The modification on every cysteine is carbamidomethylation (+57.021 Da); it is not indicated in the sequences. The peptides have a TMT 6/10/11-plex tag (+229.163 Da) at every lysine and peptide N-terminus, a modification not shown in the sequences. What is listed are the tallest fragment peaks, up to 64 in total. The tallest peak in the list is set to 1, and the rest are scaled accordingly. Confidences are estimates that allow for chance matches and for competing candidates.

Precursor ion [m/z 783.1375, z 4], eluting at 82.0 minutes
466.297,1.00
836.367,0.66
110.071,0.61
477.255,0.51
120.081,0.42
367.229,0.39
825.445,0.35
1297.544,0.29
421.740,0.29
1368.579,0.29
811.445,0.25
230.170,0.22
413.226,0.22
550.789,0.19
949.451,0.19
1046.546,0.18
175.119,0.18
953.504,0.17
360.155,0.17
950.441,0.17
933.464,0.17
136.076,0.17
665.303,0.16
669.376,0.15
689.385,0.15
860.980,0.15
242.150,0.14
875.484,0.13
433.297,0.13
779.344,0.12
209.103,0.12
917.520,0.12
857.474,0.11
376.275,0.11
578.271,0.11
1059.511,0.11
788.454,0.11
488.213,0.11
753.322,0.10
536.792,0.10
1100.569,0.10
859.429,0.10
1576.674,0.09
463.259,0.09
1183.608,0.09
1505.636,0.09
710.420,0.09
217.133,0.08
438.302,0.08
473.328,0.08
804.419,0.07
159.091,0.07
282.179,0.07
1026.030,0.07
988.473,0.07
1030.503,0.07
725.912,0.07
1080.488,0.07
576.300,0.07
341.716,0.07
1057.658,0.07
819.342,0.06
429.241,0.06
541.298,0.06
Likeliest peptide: HVPFDQFIQLVAHAGCMIGNSSCGVR
Certainty: 99%
Other contenders: none in contention
Modifications: only the fixed ones
Molecular formula: C133[13C]4H214N39[15N]O38S3
Error: -3.2 ppm
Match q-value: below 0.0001
Taxon: Mus musculus
Observed mass: 3128.521 Da
Fragment annotation: 175.12 y1, 578.27 y5, 665.30 y6, 779.34 y7, 836.37 y8, 949.45 y9, 1080.49 y10, 1297.54 y12, 1368.58 y13, 1505.64 y14, 753.32 y14^2, 1576.67 y15, 367.23 b1, 466.30 b2, 282.18 b3^2, 710.42 b4, 825.45 b5, 413.23 b5^2, 953.50 b6, 477.26 b6^2, 1100.57 b7, 550.79 b7^2, 819.34 y8-NH3, 950.44 y18-NH3^2, 438.30 a2, 209.10 int. AH, 242.15 int. IQ, 360.16 int. PFD, 488.21 int. PFDQ, 110.07 imm H, 120.08 imm F, 230.17 whole tag

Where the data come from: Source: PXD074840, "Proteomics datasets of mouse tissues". The sample is from Mus musculus. Experimental condition: strain: C57BL/6N; sex: male and female mixed in TMT set. Cleavage enzyme: trypsin. MS2 spectra: HCD, acquired on Orbitrap Exploris 240.